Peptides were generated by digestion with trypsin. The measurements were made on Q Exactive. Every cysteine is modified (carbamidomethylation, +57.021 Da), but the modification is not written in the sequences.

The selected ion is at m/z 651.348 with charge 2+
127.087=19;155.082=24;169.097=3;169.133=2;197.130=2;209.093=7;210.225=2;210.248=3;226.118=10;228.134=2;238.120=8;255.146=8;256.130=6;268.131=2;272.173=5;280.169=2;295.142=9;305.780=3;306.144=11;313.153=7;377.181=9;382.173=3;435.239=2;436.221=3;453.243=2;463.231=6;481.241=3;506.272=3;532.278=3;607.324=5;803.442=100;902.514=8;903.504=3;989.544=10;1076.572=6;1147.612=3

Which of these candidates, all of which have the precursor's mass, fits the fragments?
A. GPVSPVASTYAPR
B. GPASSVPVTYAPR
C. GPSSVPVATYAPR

GPASSVPVTYAPR, labeled B.

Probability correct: 99%
Assigned peaks: 803.442: y7, 155.082: b2, 127.087: a2, 226.118: b3, 989.544: y9, 295.142: b4-H2O, 902.514: y8, 255.146: y2-NH3, 238.120: PAS-H2O internal, 313.153: b4, 256.130: PAS internal, 1076.572: y10, 272.173: y2, 607.324: y5, 481.241: b6-H2O, 506.272: y4, 1147.612: y11, 169.097: PA internal, 382.173: b5-H2O, 532.278: PVTYA internal, 169.133: VP-CO internal, 197.130: VP internal